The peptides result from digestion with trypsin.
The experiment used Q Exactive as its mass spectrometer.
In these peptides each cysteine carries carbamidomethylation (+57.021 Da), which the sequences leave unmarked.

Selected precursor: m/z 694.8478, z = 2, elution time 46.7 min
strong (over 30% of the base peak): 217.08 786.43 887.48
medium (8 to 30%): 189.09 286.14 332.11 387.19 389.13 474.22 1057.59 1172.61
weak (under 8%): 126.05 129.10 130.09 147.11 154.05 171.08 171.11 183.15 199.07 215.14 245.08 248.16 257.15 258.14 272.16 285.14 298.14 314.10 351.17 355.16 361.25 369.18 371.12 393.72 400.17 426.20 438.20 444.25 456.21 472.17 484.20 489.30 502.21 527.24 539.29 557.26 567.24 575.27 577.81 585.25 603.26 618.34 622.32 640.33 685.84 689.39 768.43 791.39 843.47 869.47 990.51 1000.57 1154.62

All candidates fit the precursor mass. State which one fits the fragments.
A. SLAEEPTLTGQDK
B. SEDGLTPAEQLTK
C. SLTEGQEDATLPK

(B)

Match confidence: almost certain
Peak identities: y1+ (147.11), y2+ (248.16), y3+ (361.25), y4+ (489.30), y5+ (618.34), y6+ (689.39), y7+ (786.43), y7++ (393.72), y8+ (887.48), y8++ (444.25), y9+ (1000.57), y10+ (1057.59), y11+ (1172.61), b2+ (217.08), b3+ (332.11), b4+ (389.13), b5+ (502.21), b6+ (603.26), y1-H2O+ (129.10), y1-NH3+ (130.09), y7-H2O+ (768.43), y8-H2O+ (869.47), y11-H2O++ (577.81), b2-H2O+ (199.07), b3-H2O+ (314.10), b4-H2O+ (371.12), b5-H2O+ (484.20), b6-H2O+ (585.25), a2+ (189.09), a5+ (474.22), a6+ (575.27), parent-H2O++ (685.84), int(GL) (171.11), int(LT) (215.14), int(ED) (245.08), int(GLT) (272.16), int(DGL) (286.14), int(PAE) (298.14), int(DGLT) (387.19), int(PAEQ) (426.20), int(PAEQLT) (640.33)